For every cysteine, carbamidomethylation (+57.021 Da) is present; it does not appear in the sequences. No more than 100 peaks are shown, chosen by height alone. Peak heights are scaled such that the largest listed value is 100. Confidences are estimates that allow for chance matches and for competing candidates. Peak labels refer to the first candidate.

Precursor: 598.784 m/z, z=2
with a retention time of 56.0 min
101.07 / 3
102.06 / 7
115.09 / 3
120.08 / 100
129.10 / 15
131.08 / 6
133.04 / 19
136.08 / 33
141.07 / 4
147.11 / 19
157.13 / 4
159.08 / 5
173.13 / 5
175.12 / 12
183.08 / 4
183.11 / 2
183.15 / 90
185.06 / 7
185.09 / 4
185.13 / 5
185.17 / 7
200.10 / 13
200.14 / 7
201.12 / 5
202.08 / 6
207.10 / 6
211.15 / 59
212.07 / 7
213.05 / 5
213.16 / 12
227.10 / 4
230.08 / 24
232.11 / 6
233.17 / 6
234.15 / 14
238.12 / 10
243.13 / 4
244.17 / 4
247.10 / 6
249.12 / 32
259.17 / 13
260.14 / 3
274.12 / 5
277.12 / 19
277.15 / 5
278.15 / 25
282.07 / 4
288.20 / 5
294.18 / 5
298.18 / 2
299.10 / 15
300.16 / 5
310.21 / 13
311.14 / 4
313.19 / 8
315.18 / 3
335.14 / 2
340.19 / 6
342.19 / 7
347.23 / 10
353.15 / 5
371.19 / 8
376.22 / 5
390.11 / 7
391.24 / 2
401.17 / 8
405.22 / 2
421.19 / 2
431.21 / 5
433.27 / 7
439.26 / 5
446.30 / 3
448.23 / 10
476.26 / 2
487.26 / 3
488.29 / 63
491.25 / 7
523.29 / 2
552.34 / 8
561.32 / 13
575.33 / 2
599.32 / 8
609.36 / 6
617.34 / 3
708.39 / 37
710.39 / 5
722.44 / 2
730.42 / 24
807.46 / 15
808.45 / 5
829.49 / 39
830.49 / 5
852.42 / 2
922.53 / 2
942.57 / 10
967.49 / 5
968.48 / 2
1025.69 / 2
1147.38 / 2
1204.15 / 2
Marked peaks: y_1 +R 175.12, y_2 +L 288.20, y_3 +C 448.23, y_4 +I 561.32, y_5 +F 708.39, y_6 +V 807.46, y_7 +C 967.49, b_2 +DN 230.08, b_3 +C 390.11, y_3-NH3 431.21, b_2-H2O 212.07, b_2-NH3 213.05, a_2 202.08, int. FIC 421.19, F immonium 120.08, C(cam) immonium 133.04, y_6 isotope 808.45
Call: DNCVFICLR, high
Modifications: only the fixed ones
Bond coverage: 7 of 8
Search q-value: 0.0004
From protein: Arginine repressor (argR, A0AA87TF31)
Residues the ladder does not order: D1-N2
Further peaks fit a co-eluting peptide: FEAQIYVLSK (2+), giving y_1 147.11, y_2 234.15, b_2 277.12, y_3 347.23, y_4 446.30, y_5 609.36, y_6 722.44

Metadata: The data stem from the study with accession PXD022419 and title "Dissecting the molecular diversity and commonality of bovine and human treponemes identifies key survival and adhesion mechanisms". Sample details: organism: Treponema sp. T19; material: cell pellet. The digesting enzyme was trypsin. The instrument used was Q Exactive.